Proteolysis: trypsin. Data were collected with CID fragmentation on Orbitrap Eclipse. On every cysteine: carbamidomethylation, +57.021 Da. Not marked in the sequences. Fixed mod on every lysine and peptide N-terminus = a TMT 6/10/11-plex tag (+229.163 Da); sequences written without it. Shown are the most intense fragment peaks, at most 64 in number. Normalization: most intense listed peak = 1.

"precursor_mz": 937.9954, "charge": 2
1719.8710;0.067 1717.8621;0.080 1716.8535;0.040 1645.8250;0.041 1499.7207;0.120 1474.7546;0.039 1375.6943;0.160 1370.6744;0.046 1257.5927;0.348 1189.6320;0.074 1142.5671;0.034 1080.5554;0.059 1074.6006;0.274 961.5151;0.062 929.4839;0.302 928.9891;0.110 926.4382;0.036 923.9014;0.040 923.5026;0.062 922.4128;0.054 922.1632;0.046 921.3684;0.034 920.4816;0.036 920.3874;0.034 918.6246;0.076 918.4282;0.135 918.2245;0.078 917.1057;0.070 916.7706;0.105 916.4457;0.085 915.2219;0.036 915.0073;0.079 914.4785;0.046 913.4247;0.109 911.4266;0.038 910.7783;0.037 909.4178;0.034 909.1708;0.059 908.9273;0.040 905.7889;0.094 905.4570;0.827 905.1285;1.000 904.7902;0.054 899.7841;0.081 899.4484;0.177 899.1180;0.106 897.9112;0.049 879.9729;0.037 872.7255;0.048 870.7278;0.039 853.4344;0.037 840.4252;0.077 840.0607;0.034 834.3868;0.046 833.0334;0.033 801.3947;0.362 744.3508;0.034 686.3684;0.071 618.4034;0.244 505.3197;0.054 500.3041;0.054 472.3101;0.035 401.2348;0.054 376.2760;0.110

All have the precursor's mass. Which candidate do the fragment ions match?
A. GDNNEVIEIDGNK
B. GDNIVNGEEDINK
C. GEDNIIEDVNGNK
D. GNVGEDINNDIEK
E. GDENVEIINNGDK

Answer D: GNVGEDINNDIEK. Number of matched b and y ions: 2 for A, 2 for B, 2 for C, 17 for D and 2 for E.

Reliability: confident, 99%
Assigned peaks: y1 = 376.2760 | y2 = 505.3197 | y3 = 618.4034 | y6 = 961.5151 | y7 = 1074.6006 | y8 = 1189.6320 | y10 = 1375.6943 | y11 = 1474.7546 | b2 = 401.2348 | b3 = 500.3041 | b5 = 686.3684 | b6 = 801.3947 | b7 = 914.4785 | b9 = 1142.5671 | b10 = 1257.5927 | b11 = 1370.6744 | b12 = 1499.7207 | a3 = 472.3101 | parent-H2O++ = 928.9891 | parent-NH3++ = 929.4839